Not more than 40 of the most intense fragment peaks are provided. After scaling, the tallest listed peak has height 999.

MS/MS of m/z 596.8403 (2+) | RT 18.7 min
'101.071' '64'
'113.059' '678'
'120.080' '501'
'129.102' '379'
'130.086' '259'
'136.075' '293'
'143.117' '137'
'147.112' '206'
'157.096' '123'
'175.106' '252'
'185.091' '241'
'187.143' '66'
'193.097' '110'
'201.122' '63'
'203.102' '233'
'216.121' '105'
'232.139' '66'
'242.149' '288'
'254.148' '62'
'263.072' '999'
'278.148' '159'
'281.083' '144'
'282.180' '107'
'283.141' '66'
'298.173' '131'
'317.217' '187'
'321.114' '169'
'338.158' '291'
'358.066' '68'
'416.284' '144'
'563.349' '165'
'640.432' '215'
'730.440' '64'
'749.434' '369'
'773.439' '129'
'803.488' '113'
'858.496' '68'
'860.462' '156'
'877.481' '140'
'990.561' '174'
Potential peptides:
- TTLQWFVGLK: 0.99
PTMs: none
Molecular formula: C58H89N13O14
Calculated monoisotopic mass: 1191.6652 Da
Explained intensity: 45%
Cleavages seen: 7 of 9
Measured neutral mass: 1191.666 Da
Residues the ladder does not order: G8-L9
Peak annotations:
imm(Q): 101.07
imm(F): 120.08
y1-H2O: 129.10
y1-NH3: 130.09
y1: 147.11
a2: 175.11
b2-H2O: 185.09
b2: 203.10
y5++: 282.18
b3-H2O: 298.17
y3: 317.22
y4: 416.28
y5: 563.35
y6: 749.43
y7-NH3: 860.46
y7: 877.48
y8: 990.56

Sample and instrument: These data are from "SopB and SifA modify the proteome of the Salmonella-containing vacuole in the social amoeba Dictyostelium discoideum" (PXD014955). Species listed for the study: Dictyostelium discoideum and Salmonella enterica subsp. enterica serovar Typhimurium str. 14028S. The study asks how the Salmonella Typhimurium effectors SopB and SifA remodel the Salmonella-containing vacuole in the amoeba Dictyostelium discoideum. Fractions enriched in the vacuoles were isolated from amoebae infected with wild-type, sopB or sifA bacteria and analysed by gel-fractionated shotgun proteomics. Recorded for this sample: fraction: gel slice 3. Cleavage enzyme: trypsin. Instrument = Q Exactive; fragmentation = HCD.